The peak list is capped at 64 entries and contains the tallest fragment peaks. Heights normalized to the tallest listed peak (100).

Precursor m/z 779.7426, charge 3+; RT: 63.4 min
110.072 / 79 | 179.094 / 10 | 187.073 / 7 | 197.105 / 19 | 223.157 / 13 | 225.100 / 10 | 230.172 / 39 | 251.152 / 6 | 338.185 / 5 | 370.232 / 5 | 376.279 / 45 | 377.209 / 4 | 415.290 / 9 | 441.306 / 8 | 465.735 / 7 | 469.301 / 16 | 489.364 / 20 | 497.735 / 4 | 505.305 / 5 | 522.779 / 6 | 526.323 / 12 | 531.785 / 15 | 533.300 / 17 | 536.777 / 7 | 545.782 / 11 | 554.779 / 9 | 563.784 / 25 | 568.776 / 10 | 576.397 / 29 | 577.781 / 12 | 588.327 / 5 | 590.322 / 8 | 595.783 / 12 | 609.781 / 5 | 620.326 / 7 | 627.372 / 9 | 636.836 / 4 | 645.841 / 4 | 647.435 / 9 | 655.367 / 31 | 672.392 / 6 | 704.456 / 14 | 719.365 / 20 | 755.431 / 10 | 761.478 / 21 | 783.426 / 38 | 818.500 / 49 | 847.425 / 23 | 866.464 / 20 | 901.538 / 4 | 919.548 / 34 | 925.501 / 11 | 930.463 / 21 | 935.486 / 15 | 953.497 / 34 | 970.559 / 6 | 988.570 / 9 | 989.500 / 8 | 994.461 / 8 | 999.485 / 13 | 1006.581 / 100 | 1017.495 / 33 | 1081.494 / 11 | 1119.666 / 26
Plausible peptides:
1. [TMT6plex]-M[Oxidation]GVGEQM[Oxidation]SHISTGGGASLK[TMT6plex] (confident, 99%)
Modified residues: a TMT 6/10/11-plex tag on the N-terminus, oxidation on M1, oxidation on M7 and a TMT 6/10/11-plex tag on K19 | Elemental formula: C91[13C]8H167N25[15N]2O33S2 | Monoisotopic mass: 2336.1870 Da | Share of listed intensity explained: 73% | Backbone bonds with an ion: 17 of 18 | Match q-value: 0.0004 | Protein match: Phosphoglycerate kinase (pgk, B8FXW2) | Position in protein: 361-379 | Species: Desulfitobacterium hafniense | Precursor neutral mass: 2336.206 Da | Residues the ladder does not order: G2-V3
Labelled peaks:
1006.581 → y9
110.072 → imm. H
818.500 → y7
376.279 → y1
230.172 → intact tag
783.426 → b6-CH4SO
919.548 → y8
1017.495 → b8-CH4SO
655.367 → b5-CH4SO
576.397 → y3
1119.666 → y10
847.425 → b6
761.478 → y6
930.463 → b7-CH4SO
489.364 → y2
719.365 → b5
197.105 → int SH-CO
533.300 → b3
469.301 → b3-CH4SO
704.456 → y5
223.157 → int HI-CO
526.323 → b4-CH4SO
1081.494 → b8
225.100 → int SH
988.570 → y9-H2O
647.435 → y4
590.322 → b4
994.461 → b7
187.073 → int GE
251.152 → int HI
370.232 → b2-CH4SO
609.781 → b9(2+)
338.185 → int SHI
505.305 → a3
901.538 → y8-H2O
377.209 → b1

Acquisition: The sample was obtained from Desulfitobacterium hafniense DCB-2. Sample details: strain: DCB-2; material: cells; extract: OFF-Gel peptide fraction; fraction: 09. The proteins were cleaved with trypsin. Instrument: Orbitrap Fusion Lumos; fragmentation: HCD.